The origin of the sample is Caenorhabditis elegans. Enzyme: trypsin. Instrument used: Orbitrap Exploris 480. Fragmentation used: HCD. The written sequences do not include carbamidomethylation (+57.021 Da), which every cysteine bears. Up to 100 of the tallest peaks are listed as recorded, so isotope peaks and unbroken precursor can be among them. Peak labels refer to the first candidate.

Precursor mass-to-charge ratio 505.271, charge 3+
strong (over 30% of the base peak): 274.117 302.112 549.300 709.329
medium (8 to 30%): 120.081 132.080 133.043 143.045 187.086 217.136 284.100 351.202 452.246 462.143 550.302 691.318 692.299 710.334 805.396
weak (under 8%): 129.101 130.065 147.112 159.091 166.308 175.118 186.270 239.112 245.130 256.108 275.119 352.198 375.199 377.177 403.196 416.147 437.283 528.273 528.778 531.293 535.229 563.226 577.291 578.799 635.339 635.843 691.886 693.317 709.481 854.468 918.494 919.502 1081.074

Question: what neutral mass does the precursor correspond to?
1512.791 Da, from (m/z − 1.00728) × 3.

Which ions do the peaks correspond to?
y1+ +R = 175.12, y3+ +SD = 377.18, y5+ +SL = 577.29, y7+ +ID = 805.40, y7++ = 403.20, y8+ +L = 918.49, y9++ +H = 528.27, y10++ +T = 578.80, y11++ +I = 635.34, y12++ +L = 691.89, b2+ +ML = 245.13, b8-H2O+ = 919.50, a2+ = 217.14, y9++ 13C = 528.78, y11++ 13C = 635.84

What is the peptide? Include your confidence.
MLITHLIDSLSDR (prob. 0.99)

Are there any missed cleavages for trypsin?
Missed cleavages: none.